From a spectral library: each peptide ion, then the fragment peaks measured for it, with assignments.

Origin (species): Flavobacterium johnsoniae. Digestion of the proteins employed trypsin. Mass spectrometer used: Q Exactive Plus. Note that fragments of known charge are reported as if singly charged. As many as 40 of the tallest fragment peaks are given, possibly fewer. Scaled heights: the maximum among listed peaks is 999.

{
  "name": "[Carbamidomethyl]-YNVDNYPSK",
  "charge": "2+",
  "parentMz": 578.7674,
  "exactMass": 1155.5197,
  "msms": [[120.081, 66], [129.102, 65, "y1-H2O"], [136.075, 166, "immonium Y"], [147.112, 84, "y1"], [148.075, 175], [149.045, 167], [167.055, 513], [178.053, 42], [193.097, 926, "a1"], [221.084, 73], [234.145, 78, "y2"], [239.094, 278], [241.094, 41], [248.102, 204], [262.119, 42], [279.133, 110], [281.050, 46], [285.008, 266], [290.113, 138], [294.181, 82], [299.060, 451], [307.139, 41, "a2"], [331.197, 491, "y3"], [335.135, 194, "b2"], [355.069, 591], [356.068, 999], [359.028, 209], [373.076, 94], [415.038, 41], [416.036, 97], [418.993, 401], [475.002, 645], [493.015, 58], [494.260, 79, "y4"], [608.304, 149, "y5"], [723.328, 294, "y6"], [822.395, 430, "y7"], [919.412, 143, "y8-NH3"], [936.440, 275, "y8"], [947.412, 55]]
}
How sure: highly likely

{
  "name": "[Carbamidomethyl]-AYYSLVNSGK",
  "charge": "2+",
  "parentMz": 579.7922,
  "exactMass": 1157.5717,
  "msms": [[84.081, 113, "immonium K-NH3"], [86.097, 198, "immonium L/I"], [91.058, 255], [101.071, 385, "a1"], [120.081, 48], [129.102, 165, "y1-H2O"], [136.076, 413, "immonium Y"], [143.118, 73], [147.113, 59, "y1"], [149.045, 99], [167.055, 393], [168.055, 45], [187.143, 45], [193.097, 102], [204.134, 47, "y2"], [219.112, 134], [239.094, 123], [241.092, 47], [247.107, 54], [264.134, 999, "a2"], [285.007, 91], [291.165, 88, "y3"], [292.129, 229, "b2"], [299.061, 168], [301.058, 44], [346.176, 46], [348.154, 48], [355.069, 239], [357.067, 254], [359.027, 128], [405.209, 232, "y4"], [418.993, 201], [475.002, 332], [504.277, 138, "y5"], [617.365, 78, "y6"], [704.394, 314, "y7"], [760.418, 72], [867.456, 632, "y8"], [1030.518, 88, "y9"], [1158.639, 563]]
}
How sure: highly likely